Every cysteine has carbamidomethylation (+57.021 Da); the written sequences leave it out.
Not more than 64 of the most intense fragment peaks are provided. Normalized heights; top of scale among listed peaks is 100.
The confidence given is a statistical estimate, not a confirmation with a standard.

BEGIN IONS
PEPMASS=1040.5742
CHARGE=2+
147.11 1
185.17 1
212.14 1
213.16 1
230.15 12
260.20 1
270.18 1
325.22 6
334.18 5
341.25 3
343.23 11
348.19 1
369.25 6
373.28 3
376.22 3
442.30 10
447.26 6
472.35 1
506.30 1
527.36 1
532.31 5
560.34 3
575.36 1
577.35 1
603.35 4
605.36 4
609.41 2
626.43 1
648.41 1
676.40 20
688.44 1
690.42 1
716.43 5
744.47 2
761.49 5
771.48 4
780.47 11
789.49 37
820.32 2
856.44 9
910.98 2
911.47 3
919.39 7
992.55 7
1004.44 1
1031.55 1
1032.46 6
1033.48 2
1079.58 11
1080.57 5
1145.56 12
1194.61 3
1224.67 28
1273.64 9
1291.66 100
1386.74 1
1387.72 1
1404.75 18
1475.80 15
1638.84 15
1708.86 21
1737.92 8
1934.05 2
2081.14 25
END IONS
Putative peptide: TKIVYALPDSPDGNHVLLK (0.99)
Modifications: none
Chemical formula: C95H154N24O28
Share of listed intensity explained: 69%
Bond coverage: 15 of 18
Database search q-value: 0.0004
From protein: PurE domain-containing protein (NEMVEDRAFT_v1g142804, A7T273)
Taxon: Nematostella vectensis
Residues whose order the peaks leave open: T1-K2, P11-D12, G13-N14
Identified fragments: 147.11 y1, 185.17 internal-IV-CO, 212.14 b2-H2O, 213.16 internal-IV, 230.15 b2, 260.20 y2, 325.22 b3-H2O, 334.18 internal-VYA, 341.25 internal-KIV, 343.23 b3, 348.19 internal-YAL, 373.28 y3, 376.22 internal-IVY, 442.30 b4, 447.26 internal-IVYA, 472.35 y4, 605.36 b5, 609.41 y5, 648.41 a6, 676.40 b6, 761.49 a7, 771.48 b7-H2O, 780.47 y7, 789.49 b7, 910.98 b17++, 992.55 y9, 1079.58 y10, 1194.61 y11, 1273.64 y12-H2O, 1291.66 y12, 1386.74 y13-H2O, 1387.72 y13-NH3, 1404.75 y13, 1475.80 y14, 1638.84 y15, 1737.92 y16, 1934.05 b18

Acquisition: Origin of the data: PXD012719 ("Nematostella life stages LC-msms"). The sample was taken from Nematostella vectensis. Protease used: trypsin. MS used: Q Exactive. Charge deconvolution was applied to those fragments whose charge was readable.